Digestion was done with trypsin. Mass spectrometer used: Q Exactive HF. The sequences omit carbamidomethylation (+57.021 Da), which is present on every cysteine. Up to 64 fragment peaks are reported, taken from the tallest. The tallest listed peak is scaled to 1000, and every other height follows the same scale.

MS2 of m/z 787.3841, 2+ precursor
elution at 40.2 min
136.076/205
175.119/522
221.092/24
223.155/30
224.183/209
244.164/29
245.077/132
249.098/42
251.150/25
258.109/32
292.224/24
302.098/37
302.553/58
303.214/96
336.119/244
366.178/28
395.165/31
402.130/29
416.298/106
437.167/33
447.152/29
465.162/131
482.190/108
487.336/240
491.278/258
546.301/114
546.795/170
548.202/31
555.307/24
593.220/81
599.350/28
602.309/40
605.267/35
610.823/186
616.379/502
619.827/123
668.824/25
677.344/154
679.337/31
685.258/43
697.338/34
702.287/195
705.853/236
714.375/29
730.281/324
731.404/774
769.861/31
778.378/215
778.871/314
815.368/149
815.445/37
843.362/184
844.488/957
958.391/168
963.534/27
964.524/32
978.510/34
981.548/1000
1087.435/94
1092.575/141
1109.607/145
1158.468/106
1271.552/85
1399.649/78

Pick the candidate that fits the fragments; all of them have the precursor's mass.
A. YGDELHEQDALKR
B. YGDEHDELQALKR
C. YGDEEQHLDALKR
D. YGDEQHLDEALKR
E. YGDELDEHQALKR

D, that is, YGDEQHLDEALKR. Matched fragment ions of the b and y series: 16 for A, 16 for B, 16 for C, 25 for D and 16 for E.

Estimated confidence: firm
Identified fragments: 981.548 [y8+], 844.488 [y7+], 731.404 [y6+], 175.119 [y1+], 616.379 [y5+], 730.281 [b6+], 778.871 [p-NH3++], 491.278 [y8++], 336.119 [b3+], 487.336 [y4+], 705.853 [y12++], 778.378 [p-H2O++], 136.076 [immonium Y], 702.287 [a6+], 610.823 [y10-H2O++], 843.362 [b7+], 546.795 [y9-NH3++], 958.391 [b8+], 677.344 [y11++], 815.368 [a7+], 1109.607 [y9+], 1092.575 [y9-NH3+], 245.077 [internal DE], 465.162 [b4+], 619.827 [y10++], 546.301 [y9-H2O++], 1158.468 [b10+], 416.298 [y3+], 303.214 [y2+], 1087.435 [b9+], 1271.552 [b11+], 593.220 [b5+], 1399.649 [b12+], 302.098 [internal GDE], 697.338 [y12-NH3++], 437.167 [a4+], 258.109 [internal EQ], 964.524 [y8-NH3+], 395.165 [internal EQH], 223.155 [internal HL-CO], 447.152 [b4-H2O+], 714.375 [y6-NH3+], 599.350 [y5-NH3+], 366.178 [internal HLD], 963.534 [y8-H2O+], 668.824 [y11-NH3++], 251.150 [internal HL], 221.092 [b2+], 555.307 [y9++]